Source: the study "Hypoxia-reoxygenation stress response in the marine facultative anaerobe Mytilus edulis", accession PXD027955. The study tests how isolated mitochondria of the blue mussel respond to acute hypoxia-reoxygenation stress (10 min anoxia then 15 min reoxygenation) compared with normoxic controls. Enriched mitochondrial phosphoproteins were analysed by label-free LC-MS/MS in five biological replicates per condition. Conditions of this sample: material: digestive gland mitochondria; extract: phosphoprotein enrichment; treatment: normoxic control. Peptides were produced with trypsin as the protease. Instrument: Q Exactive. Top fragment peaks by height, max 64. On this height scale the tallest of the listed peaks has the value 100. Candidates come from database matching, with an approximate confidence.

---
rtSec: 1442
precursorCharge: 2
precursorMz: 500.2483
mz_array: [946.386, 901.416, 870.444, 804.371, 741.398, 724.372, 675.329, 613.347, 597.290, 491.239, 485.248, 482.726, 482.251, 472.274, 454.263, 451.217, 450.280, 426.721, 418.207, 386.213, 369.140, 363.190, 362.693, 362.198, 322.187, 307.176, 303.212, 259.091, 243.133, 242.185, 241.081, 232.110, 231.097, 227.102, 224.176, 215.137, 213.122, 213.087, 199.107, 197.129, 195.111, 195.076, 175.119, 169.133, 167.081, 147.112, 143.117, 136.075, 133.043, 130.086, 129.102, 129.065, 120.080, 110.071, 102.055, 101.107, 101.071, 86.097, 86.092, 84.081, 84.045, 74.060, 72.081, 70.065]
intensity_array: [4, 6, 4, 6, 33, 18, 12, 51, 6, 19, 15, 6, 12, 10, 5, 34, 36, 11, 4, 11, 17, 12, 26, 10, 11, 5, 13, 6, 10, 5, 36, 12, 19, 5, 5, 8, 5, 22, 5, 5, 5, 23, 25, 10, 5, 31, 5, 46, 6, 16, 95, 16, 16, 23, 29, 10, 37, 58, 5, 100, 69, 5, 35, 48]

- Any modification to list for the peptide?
  The answer is no.

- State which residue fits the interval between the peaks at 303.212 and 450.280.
  Gap of 147.068 observed, consistent with residue mass 147.068 for phenylalanine (F).

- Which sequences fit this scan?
  EEQYFKR (99%)

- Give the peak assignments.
  imm(E-H2O) 84.05, imm(K-NH3) 84.08, imm(Q) 101.07, imm(K) 101.11, a1 102.06, imm(F) 120.08, imm(Y) 136.08, y1 175.12, a2 231.10, b2-H2O 241.08, b2 259.09, y2 303.21, y4²⁺ 307.18, y5-NH3²⁺ 362.69, b3-H2O 369.14, y6-H2O²⁺ 426.72, y3 450.28, precursor-H2O²⁺ 491.24, y4 613.35, y5-NH3 724.37, y5 741.40, y6 870.44

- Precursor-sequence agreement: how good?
  Error -0.1 ppm vs. calculated m/z 500.2483.

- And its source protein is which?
  Ig-like domain-containing protein (MEDL_24569, A0A8S3RWF3), residues 277 to 283.